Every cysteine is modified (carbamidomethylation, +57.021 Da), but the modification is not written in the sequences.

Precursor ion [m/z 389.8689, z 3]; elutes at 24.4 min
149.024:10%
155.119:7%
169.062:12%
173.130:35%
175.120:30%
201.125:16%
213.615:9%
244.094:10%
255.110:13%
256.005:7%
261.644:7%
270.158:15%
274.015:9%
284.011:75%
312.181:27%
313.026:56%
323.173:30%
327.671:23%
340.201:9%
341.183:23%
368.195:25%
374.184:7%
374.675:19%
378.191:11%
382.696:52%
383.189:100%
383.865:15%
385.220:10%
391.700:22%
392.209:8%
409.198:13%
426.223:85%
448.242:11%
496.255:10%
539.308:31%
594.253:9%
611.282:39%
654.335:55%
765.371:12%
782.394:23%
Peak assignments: y1 at 175.12; y2 at 312.18; y3 at 426.22; y3(2+) at 213.62; y4 at 539.31; y4(2+) at 270.16; y5 at 654.34; y5(2+) at 327.67; y6 at 782.39; y6(2+) at 391.70; y7(2+) at 448.24; y3-17 at 409.20; y4-17(2+) at 261.64; y6-17 at 765.37; y6-18(2+) at 382.70; y6-17(2+) at 383.19; b2-17 at 169.06; b3-18 at 255.11; b4-18 at 368.20; b5-18 at 496.26; b6-18 at 611.28; p-18(3+) at 383.87; internal-SI-28 at 173.13; internal-SI at 201.13; internal-QD at 244.09
Top hit: QGSIQDINHR (prob. 0.99)
PTMs: none
Elemental formula: C47H78N18O17
Share of listed intensity explained: 70%
Backbone bonds with an ion: 7 of 9
From protein: Interleukin-36 alpha (IL36A, Q9UHA7)
Location: 12-21
Protein's organism: Homo sapiens
Precursor neutral mass: 1166.585 Da

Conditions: The sample derives from Homo sapiens. These are HCD spectra.